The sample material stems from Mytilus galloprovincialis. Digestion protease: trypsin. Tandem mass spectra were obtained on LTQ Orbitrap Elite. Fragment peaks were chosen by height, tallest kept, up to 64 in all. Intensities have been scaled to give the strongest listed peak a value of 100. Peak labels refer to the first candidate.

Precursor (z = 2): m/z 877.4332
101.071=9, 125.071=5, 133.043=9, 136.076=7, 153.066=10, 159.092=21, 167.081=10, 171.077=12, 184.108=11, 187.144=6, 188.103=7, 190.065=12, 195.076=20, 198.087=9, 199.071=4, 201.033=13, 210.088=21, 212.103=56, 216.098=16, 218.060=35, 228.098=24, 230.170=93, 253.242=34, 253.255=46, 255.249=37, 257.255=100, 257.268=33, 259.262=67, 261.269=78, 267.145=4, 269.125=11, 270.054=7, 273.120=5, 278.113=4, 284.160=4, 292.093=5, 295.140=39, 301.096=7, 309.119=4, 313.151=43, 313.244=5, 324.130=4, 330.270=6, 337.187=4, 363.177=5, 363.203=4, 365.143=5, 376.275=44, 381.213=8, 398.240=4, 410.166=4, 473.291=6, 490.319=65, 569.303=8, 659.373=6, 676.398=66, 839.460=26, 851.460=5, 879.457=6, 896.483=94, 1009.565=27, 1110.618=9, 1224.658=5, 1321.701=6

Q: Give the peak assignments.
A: y1+ (376.275) | y2+ (490.319) | y3+ (676.398) | y4+ (839.460) | y5+ (896.483) | y6+ (1009.565) | y7+ (1110.618) | y8+ (1224.658) | y9+ (1321.701) | b2+ (218.060) | y2-NH3+ (473.291) | y3-NH3+ (659.373) | y5-NH3+ (879.457) | b3-H2O+ (301.096) | a2+ (190.065) | internal-TNP-H2O (295.140) | internal-TNP (313.151) | imm. C(cam) (133.043) | imm. Y (136.076) | imm. W (159.092) | tag ion (230.170)

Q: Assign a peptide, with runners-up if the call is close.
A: GC[Carbamidomethyl]TNPNTIGYWNK[TMT6plex]
ID confidence: 0.99